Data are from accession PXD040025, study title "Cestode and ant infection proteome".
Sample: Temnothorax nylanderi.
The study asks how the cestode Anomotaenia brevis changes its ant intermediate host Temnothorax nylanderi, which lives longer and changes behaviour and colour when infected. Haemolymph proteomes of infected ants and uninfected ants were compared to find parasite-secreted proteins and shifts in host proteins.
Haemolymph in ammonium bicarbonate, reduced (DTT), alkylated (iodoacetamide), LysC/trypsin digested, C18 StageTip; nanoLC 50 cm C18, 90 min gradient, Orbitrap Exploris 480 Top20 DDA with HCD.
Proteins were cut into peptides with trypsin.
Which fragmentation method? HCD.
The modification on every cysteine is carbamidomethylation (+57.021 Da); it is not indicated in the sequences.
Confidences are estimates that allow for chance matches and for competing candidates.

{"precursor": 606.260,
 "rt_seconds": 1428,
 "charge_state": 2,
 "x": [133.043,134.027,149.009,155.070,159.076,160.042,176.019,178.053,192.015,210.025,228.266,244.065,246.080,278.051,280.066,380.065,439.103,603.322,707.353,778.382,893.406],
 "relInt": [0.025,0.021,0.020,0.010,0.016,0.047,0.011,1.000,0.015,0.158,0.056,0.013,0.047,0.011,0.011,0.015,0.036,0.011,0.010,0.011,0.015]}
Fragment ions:
- immonium C(cam), 133.043
- b_2, 159.076
- y_8, 893.406
- y_7, 778.382
- y_6, 707.353
Matches:
  TGCDANANNFK (prob. 90%)
Theoretical neutral mass: 1210.5037 Da; Matched intensity: 5%; Bond coverage: 4 of 10; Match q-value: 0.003; Order not fixed by the main ion series: T1-G2, N6-K11